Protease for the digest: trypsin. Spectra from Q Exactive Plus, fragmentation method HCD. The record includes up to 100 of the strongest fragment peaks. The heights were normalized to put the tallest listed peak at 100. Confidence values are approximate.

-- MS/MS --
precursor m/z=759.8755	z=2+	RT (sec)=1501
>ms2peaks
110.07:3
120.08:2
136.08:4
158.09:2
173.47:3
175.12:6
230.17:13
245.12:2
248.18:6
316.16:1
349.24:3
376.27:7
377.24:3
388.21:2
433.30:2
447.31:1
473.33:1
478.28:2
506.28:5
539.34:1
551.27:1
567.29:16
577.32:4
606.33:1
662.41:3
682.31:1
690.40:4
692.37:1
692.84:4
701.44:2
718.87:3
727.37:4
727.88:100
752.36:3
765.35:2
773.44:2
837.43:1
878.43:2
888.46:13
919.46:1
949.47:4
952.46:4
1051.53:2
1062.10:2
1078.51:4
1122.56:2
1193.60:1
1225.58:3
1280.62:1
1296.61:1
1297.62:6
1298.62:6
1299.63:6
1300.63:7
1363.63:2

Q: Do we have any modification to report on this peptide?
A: Yes. What should be reported: a TMT 6/10/11-plex tag on the N-terminus and oxidation on M5.

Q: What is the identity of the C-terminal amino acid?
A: Arginine, R.

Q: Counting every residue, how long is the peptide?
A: 11 residues.

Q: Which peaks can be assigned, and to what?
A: 175.12 y1 +R, 567.29 y5, 682.31 y6 +D, 377.24 b1 +(+229.16)-F, 506.28 b2 +E, 577.32 b3 +A, 690.40 b4 +L, 837.43 b5 +M(+15.99), 952.46 b6 +D, 158.09 y1-NH3, 245.12 y2-NH3, 316.16 y3-NH3, 765.35 y7-CH4SO, 878.43 y8-CH4SO, 949.47 y9-CH4SO, 1078.51 y10-CH4SO, 773.44 b5-CH4SO, 888.46 b6-CH4SO, 1051.53 b7-CH4SO, 1122.56 b8-CH4SO, 1193.60 b9-CH4SO, 349.24 a1, 478.28 a2, 662.41 a4, 727.88 precursor-CH4SO(2+), 120.08 immonium F, 136.08 immonium Y, 230.17 cleaved tag

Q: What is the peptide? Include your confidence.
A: (+229.16)-FEALM(+15.99)DYAASR
How sure: 0.99

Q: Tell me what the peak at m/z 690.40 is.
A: The peak at m/z 690.40 comes from b4, that is, the first 4 residues (FEAL), charge 1+.